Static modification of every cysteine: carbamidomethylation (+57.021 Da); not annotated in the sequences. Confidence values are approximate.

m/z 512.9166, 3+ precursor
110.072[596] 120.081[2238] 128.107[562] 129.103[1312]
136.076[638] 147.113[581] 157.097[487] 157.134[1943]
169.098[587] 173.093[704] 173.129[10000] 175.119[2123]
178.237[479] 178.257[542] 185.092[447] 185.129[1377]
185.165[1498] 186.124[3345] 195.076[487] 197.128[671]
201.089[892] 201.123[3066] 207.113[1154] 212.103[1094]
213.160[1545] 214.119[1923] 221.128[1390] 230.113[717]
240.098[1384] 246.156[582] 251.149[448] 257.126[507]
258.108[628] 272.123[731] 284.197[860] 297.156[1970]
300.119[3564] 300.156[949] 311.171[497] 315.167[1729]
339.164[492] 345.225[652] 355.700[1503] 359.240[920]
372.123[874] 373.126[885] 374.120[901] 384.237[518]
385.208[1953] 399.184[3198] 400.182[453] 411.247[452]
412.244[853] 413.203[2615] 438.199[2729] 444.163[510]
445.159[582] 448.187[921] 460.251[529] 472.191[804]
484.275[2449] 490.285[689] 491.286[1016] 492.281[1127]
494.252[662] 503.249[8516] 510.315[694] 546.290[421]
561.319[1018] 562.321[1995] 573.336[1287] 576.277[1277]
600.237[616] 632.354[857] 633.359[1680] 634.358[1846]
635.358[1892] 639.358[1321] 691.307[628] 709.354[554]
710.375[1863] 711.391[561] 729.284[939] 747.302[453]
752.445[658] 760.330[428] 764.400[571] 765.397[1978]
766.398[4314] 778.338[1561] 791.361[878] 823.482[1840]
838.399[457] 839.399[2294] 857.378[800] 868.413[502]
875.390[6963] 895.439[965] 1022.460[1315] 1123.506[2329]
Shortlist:
  TVNVTFPSDYHEK [0.99]
Modified residues: none
Calculated monoisotopic mass: 1535.7256 Da
Precursor neutral mass: 1535.728 Da
Stretches of unproven order: T1-V2, H11-E12
Annotated peaks: 147.113 [y1 +K] | 207.113 [y3++ +HE] | 576.277 [y4 +Y] | 691.307 [y5 +D] | 778.338 [y6 +S] | 875.390 [y7 +P] | 438.199 [y7++] | 1022.460 [y8 +F] | 1123.506 [y9 +T] | 201.123 [b2 +TV] | 315.167 [b3 +N] | 129.103 [y1-H2O] | 760.330 [y6-H2O] | 857.378 [y7-H2O] | 297.156 [b3-H2O] | 173.129 [a2] | 300.119 [int(PSD)] | 729.284 [int(PSDYHE)] | 110.072 [imm H] | 120.081 [imm F] | 136.076 [imm Y]

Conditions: Sample species: Moorella thermoacetica ATCC 39073. Sample details: strain: ATCC 39073. Digested with trypsin. Acquisition details: instrument Orbitrap Fusion Lumos, fragmentation HCD.